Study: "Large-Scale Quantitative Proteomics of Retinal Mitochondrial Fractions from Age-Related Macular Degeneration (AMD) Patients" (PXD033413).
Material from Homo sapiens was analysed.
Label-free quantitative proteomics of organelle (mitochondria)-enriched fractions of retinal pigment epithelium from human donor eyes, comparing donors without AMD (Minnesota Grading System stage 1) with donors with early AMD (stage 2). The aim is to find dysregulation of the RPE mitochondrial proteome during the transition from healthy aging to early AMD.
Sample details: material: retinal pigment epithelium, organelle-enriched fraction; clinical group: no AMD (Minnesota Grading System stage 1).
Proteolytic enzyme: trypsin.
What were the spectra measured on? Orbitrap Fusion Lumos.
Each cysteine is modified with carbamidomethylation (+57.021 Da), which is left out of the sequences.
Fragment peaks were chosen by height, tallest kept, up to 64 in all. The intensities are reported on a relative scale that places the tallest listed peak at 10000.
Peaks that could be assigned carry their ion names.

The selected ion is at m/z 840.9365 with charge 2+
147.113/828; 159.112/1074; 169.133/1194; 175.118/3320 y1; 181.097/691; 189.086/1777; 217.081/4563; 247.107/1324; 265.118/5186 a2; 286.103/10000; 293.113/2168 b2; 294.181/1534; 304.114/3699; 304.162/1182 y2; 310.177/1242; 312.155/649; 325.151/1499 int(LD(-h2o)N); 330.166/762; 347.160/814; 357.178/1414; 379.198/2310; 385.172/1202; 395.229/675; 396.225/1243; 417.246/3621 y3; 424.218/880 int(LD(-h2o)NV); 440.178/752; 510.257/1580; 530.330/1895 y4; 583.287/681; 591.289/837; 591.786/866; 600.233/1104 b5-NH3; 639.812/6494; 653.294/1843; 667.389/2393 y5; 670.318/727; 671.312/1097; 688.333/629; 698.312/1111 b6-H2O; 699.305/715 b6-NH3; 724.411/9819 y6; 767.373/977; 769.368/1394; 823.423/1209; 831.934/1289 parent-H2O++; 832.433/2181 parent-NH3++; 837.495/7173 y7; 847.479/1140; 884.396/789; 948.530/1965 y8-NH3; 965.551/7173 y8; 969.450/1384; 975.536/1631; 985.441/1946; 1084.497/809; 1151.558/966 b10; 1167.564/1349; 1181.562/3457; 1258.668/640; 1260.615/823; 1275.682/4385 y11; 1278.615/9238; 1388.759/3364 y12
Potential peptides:
1. EYLD(-h2o)NVQLGHILER (confidence 0.85)
Calculated mass: 1679.8631 Da; Cleavages seen: 10 of 13; From protein: ATP-binding cassette sub-family D member 3 (ABCD3, P28288); Protein's organism: Homo sapiens; Neutral mass: 1679.858 Da; Residues whose order the peaks leave open: E1-Y2, D4-V6